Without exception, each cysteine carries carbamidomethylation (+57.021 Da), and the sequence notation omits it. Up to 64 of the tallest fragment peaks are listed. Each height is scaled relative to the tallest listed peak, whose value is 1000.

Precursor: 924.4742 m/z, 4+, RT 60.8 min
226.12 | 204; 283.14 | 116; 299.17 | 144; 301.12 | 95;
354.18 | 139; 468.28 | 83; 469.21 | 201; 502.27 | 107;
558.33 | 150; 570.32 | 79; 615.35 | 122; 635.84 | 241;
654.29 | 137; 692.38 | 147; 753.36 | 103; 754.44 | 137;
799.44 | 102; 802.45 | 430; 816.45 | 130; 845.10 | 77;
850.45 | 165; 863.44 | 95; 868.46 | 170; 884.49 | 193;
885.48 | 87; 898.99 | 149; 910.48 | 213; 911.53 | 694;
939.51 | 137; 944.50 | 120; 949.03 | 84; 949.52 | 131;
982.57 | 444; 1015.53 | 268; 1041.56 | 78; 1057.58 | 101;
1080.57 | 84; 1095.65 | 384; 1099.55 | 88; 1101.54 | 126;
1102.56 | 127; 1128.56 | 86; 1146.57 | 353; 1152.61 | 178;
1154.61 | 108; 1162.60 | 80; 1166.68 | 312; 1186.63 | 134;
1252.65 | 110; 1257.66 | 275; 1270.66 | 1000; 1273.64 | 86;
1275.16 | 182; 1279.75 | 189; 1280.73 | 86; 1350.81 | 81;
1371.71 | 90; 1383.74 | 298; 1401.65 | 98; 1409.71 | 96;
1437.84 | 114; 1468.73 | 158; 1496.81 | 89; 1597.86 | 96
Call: LPSVAFPTAMMPQQDGQVAQTILPAYHPFPASVGK
Confidence: 0.90
Also possible: none in contention
Calculated mass: 3693.8687 Da
Error: -0.3 ppm
Matched intensity: 49%
Bonds covered: 15 of 34
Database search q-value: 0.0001
Residues whose order the peaks leave open: L1-A5, P7-A9, P12-Q13, Q14-V18, A19-Q20, P24-A25, P28-F29, P30-K35
Fragment assignments: 226.12 is int. PQ | 299.17 is int. QVA | 301.12 is int. QDG | 354.18 is int. PQQ | 468.28 is b5 | 502.27 is int. PSVAF | 558.33 is y6 | 615.35 is b6 | 635.84 is y12²⁺ | 654.29 is int. PQQDGQ | 692.38 is y13²⁺ | 799.44 is y15²⁺ | 802.45 is y8 | 850.45 is y24³⁺ | 884.49 is b9 | 898.99 is y17²⁺ | 939.51 is y9 | 1015.53 is b10 | 1102.56 is y10 | 1128.56 is b11-H2O | 1146.57 is b11 | 1162.60 is y22²⁺ | 1252.65 is y12-H2O | 1270.66 is y12 | 1275.16 is y24²⁺ | 1383.74 is y13 | 1496.81 is y14 | 1597.86 is y15

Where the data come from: The sample material stems from Homo sapiens. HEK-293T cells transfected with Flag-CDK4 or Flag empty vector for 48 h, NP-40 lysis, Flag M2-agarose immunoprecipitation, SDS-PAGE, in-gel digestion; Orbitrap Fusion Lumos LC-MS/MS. Proteolytic enzyme: trypsin. The peptide ions were fragmented by HCD; the mass spectrometer was Orbitrap Fusion Lumos.